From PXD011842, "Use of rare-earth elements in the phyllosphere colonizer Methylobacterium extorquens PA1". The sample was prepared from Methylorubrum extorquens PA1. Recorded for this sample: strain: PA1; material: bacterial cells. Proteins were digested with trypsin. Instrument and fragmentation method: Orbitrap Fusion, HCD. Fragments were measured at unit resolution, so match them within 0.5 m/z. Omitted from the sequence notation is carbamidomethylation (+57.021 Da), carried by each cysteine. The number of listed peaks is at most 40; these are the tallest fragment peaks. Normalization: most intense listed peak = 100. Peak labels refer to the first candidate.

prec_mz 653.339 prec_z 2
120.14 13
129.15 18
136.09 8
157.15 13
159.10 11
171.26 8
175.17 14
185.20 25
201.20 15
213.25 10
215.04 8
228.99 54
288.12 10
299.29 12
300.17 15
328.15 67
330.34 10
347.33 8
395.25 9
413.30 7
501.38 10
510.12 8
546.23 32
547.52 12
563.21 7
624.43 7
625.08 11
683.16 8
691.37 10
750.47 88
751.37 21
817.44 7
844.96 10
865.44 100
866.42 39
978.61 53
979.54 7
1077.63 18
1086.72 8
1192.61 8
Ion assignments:
- F immonium, 120.14
- y1-H2O, 157.15
- y1, 175.17
- a2, 201.20
- b2, 228.99
- y2, 288.12
- a3, 300.17
- b3, 328.15
- y5^2, 347.33
- a4, 413.30
- y4, 546.23
- y6, 750.47
- y6 iso1, 751.37
- y7, 865.44
- y7 iso1, 866.42
- y8, 978.61
- y8 iso1, 979.54
- y9, 1077.63
- y10, 1192.61
Top candidate: LDVLDGFEEIR [very high]
Mods: none | Bond coverage: 9 of 10 | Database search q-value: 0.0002 | Protein match: Adenylosuccinate synthetase (purA, A0AAX3WNY8) | Position in protein: 332-342 | Order taken from the database: none